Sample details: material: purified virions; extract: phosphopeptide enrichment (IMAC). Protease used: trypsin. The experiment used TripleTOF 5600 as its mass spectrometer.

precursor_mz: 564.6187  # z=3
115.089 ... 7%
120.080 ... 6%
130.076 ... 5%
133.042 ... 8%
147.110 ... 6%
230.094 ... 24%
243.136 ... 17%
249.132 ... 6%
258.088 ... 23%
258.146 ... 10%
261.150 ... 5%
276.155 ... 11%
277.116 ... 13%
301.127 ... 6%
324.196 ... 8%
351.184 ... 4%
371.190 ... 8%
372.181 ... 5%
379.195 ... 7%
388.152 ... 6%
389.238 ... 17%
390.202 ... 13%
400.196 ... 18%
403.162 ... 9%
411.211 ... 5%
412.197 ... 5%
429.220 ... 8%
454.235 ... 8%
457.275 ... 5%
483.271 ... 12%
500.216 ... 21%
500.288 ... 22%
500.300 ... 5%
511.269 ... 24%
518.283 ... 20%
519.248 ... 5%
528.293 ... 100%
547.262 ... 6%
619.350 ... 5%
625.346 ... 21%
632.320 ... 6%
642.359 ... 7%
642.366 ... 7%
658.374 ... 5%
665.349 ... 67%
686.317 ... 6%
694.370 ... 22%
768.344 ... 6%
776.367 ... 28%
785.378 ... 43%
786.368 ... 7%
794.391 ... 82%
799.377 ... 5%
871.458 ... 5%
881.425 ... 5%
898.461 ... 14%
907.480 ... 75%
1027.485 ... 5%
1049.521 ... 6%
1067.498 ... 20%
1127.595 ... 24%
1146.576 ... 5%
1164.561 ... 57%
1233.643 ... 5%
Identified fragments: 147.11 is y1 +K, 276.16 is y2 +E, 389.24 is y3 +L, 518.28 is y4 +E, 665.35 is y5 +F, 794.39 is y6 +E, 907.48 is y7 +L, 454.24 is y7²⁺, 1067.50 is y8 +C(cam), 1164.56 is y9 +P, 632.32 is y10²⁺ +V, 429.22 is b3 +KNW, 528.29 is b4 +V, 625.35 is b5 +P, 785.38 is b6 +C(cam), 898.46 is b7 +L, 1027.49 is b8 +E, 258.15 is y2-H2O, 411.21 is b3-H2O, 412.20 is b3-NH3, 511.27 is b4-NH3, 768.34 is b6-NH3, 881.43 is b7-NH3, 500.30 is a4, 230.09 is PC(cam)-CO internal, 243.14 is LE internal, 258.09 is PC(cam) internal, 390.20 is LEF internal, 400.20 is NWV internal, 403.16 is C(cam)LE internal, 500.22 is PC(cam)LE internal, 519.25 is LEFE internal, 120.08 is F immonium, 133.04 is C(cam) immonium
Peptide matches:
1. KNWVPC(cam)LEFELEK, confident
Mods: carbamidomethylation on C6
Monoisotopic mass: 1690.8389 Da
Share of listed intensity explained: 74%
Stretches of unproven order: K1-W3